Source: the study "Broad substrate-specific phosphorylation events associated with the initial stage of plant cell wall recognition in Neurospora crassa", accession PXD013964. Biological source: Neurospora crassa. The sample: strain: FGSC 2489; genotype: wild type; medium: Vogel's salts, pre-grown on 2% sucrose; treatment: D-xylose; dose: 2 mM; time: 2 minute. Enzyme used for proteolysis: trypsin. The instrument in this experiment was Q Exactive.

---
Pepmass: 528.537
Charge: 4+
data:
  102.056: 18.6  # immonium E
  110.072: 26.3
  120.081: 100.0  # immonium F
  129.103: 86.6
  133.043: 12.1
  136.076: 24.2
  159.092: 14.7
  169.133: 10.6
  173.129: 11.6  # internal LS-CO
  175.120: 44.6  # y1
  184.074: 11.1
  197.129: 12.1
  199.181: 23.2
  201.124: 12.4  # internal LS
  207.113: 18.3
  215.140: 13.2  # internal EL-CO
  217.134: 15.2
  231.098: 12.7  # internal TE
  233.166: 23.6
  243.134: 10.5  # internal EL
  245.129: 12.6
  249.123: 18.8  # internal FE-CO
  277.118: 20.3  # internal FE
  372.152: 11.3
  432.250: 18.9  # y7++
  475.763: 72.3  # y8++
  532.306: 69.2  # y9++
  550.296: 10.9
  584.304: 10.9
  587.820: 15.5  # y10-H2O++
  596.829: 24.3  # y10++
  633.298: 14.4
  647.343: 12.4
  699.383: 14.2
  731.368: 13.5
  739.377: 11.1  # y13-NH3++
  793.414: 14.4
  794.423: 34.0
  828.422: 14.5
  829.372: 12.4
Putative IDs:
#1 VKFELSNTELSFANSLRR	0.90
Modifications: none
Elemental formula: C93H151N27O29
Matched intensity: 51%
Backbone bonds with an ion: 5 of 17
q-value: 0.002